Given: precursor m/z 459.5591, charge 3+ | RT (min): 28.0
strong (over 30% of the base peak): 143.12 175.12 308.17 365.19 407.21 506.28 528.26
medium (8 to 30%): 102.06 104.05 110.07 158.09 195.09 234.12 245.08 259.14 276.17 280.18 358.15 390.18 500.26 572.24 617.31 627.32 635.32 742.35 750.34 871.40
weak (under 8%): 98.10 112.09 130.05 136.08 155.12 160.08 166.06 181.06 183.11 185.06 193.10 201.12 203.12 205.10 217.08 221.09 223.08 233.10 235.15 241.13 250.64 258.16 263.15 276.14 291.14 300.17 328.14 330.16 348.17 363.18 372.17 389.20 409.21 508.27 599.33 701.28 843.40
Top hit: (cam)-IHGYVDEVMTR (0.70) / IH(cam)GYVDEVMTR (0.05) / other (0.25)
Neutral mass: 1375.655 Da
Fragment annotation (first sequence): 102.06 is E immonium; 104.05 is M immonium; 110.07 is H immonium; 112.09 is R-NH3 immonium; 136.08 is Y immonium; 143.12 is a1; 158.09 is y1-NH3; 175.12 is y1; 193.10 is GY-CO internal; 195.09 is HG internal; 205.10 is MT-CO internal; 217.08 is DE-CO internal; 221.09 is GY internal; 233.10 is MT internal; 245.08 is DE internal; 258.16 is y2-H2O; 259.14 is y2-NH3; 276.17 is y2; 280.18 is a2; 308.17 is b2; 358.15 is HGY internal; 365.19 is b3; 389.20 is y3-H2O; 390.18 is y3-NH3; 407.21 is y3; 500.26 is a4; 506.28 is y4; 528.26 is b4; 599.33 is a5; 617.31 is y5-H2O; 627.32 is b5; 635.32 is y5; 742.35 is b6; 750.34 is y6; 843.40 is a7; 871.40 is b7

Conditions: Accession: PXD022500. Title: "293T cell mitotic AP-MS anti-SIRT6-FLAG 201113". Taxon: Homo sapiens. The study asks how SIRT6 and the anaphase-promoting complex (APC/C) regulate each other during mitosis. HEK293T cells stably expressing FLAG-tagged SIRT6 or an empty vector were arrested in mitosis with paclitaxel, and anti-FLAG immunoprecipitates were analysed by affinity purification mass spectrometry to find SIRT6 interaction partners. Paclitaxel-arrested 293T cells lysed, anti-FLAG immunoprecipitation, SDS-PAGE, in-gel tryptic digestion; nano-LC C18 120 min gradient, Q Exactive HF-X DDA, ion trap CID MS/MS; Sequest HT/Proteome Discoverer and SAINT scoring. The sample: strain: HEK293T; material: cells; treatment: paclitaxel (mitotic arrest); time: mitosis; medium: DMEM with 10% fetal bovine serum; extract: anti-FLAG immunoprecipitation, in-gel digest. Proteolysis was carried out with trypsin. These are HCD spectra.